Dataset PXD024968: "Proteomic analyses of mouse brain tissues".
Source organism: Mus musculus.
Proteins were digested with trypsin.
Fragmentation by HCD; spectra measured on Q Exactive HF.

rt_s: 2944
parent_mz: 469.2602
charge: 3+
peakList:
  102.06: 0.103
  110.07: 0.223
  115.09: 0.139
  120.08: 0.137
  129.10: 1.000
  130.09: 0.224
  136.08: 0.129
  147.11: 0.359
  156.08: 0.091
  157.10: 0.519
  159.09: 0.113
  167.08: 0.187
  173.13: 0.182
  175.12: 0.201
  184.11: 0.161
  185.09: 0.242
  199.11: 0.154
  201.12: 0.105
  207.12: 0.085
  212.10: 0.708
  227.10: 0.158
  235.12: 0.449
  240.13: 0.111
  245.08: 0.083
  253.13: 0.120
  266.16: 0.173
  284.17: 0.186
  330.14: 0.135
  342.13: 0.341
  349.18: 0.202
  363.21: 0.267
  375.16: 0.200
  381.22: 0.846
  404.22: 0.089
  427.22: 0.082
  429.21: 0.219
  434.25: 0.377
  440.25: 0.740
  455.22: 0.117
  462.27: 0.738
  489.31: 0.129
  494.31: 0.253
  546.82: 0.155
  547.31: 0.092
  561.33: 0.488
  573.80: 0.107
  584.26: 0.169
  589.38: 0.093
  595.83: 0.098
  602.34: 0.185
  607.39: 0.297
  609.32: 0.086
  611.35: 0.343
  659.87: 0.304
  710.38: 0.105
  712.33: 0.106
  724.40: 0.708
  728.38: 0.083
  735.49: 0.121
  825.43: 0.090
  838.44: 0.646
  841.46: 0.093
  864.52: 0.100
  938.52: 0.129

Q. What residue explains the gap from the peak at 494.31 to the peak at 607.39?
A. The gap equals 113.08 and corresponds to leucine or isoleucine (L/I), which has a residue mass of 113.08.

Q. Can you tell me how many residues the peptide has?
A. Length: 12 residues.

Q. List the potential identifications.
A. SPEDLEKLLPHK
Posterior probability: 99%
Runners-up: none

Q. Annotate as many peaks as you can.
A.
- 102.06: imm(E)
- 110.07: imm(H)
- 129.10: y1-H2O
- 130.09: y1-NH3
- 147.11: y1
- 157.10: a2
- 167.08: b2-H2O
- 185.09: b2
- 266.16: y2-H2O
- 284.17: y2
- 342.13: internal PED
- 363.21: y3-H2O
- 381.22: y3
- 440.25: y11³⁺
- 455.22: internal PEDL
- 489.31: y8²⁺
- 494.31: y4
- 546.82: y9²⁺
- 584.26: internal PEDLE
- 602.34: y10-H2O²⁺
- 607.39: y5
- 611.35: y10²⁺
- 659.87: y11²⁺
- 864.52: y7